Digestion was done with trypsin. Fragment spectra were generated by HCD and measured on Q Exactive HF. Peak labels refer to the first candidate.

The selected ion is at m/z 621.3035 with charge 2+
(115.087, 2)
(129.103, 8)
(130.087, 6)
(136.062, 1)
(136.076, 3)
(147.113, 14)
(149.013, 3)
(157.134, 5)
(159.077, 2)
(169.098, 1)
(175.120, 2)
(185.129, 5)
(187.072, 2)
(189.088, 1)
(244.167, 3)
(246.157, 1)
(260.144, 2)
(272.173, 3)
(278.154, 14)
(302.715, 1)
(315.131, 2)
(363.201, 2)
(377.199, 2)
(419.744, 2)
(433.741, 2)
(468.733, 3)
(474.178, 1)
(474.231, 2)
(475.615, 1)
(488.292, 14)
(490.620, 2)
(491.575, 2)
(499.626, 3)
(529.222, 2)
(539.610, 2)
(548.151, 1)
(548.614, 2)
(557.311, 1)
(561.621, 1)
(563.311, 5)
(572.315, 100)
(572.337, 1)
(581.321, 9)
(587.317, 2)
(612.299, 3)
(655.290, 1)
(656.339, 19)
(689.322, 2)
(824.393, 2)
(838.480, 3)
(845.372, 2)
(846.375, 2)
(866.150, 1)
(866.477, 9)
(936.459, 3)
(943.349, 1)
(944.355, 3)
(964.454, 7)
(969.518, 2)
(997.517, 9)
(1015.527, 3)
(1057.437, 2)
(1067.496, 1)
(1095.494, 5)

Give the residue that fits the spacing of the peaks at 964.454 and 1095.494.
Delta = 131.040; match: methionine (M) (residue mass 131.040).

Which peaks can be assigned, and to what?
y1 at 147.113, y2 at 278.154, y4 at 488.292, y5 at 655.290, b2 at 189.088, b4 at 474.231, b5 at 587.317, b8 at 964.454, b9 at 1095.494, y1-H2O at 129.103, y1-NH3 at 130.087, y2-H2O at 260.144, y5-H3PO4 at 557.311, b6-H3PO4 at 656.339, b7-H3PO4++ at 377.199, b8-H3PO4 at 866.477, b8-H3PO4++ at 433.741, b9-H3PO4 at 997.517, a8 at 936.459, a9 at 1067.496, precursor-H3PO4++ at 572.315, precursor-H2O++ at 612.299

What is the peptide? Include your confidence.
STERLS[Phospho]PLMK
Assignment confidence: 99%